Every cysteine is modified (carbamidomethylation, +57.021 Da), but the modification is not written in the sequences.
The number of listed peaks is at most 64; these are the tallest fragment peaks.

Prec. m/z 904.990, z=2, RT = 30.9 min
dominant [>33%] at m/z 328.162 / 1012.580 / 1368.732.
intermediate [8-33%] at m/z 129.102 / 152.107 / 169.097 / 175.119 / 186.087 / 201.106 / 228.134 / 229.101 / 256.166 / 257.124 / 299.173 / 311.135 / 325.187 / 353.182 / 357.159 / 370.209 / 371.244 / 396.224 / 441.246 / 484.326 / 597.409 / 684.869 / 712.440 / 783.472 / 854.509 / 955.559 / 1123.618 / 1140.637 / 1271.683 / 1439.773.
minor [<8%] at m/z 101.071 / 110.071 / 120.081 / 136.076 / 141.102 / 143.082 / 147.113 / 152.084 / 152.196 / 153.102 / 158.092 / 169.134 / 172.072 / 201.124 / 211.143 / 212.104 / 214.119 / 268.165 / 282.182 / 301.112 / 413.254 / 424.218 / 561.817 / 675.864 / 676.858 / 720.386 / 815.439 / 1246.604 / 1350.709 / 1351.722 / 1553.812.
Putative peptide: AAINAPMQGTAADIIK[Crotonyl]R
How sure: 0.99
Other candidates: -
Mods: crotonylation on K16
Molecular formula: C78H133N23O24S
Theoretical neutral mass: 1807.9615 Da
Bond coverage: 15 of 16
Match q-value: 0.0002
Protein match: DNA polymerase I (polA, P00582)
Position in protein: 842-858
Protein's organism: Escherichia coli
Fragment annotation: 101.071 imm Q | 141.102 internal AP-28 | 143.082 b(2) | 158.092 y(1)-17 | 169.097 internal AP | 175.119 y(1) | 186.087 internal NA | 201.106 internal PM-28 | 228.134 internal IN | 229.101 internal PM | 256.166 b(3) | 299.173 internal AIN | 353.182 b(4)-17 | 357.159 internal PMQ | 370.209 b(4) | 371.244 y(2) | 396.224 internal INAP | 413.254 a(5) | 424.218 b(5)-17 | 441.246 b(5) | 484.326 y(3) | 561.817 y(10)-18^2+ | 597.409 y(4) | 675.864 y(12)-18^2+ | 684.869 y(12)^2+ | 712.440 y(5) | 720.386 y(13)^2+ | 783.472 y(6) | 854.509 y(7) | 955.559 y(8) | 1012.580 y(9) | 1123.618 y(10)-17 | 1140.637 y(10) | 1271.683 y(11) | 1350.709 y(12)-18 | 1368.732 y(12) | 1439.773 y(13) | 1553.812 y(14)

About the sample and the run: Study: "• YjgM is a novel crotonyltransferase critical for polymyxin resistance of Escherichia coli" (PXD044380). This one is from Escherichia coli. Conditions of this sample: material: whole-cell protein; genotype: wild type; extract: crotonyl-lysine peptide enrichment. Proteolysis was carried out with trypsin. Fragmentation: HCD; instrument: Q Exactive.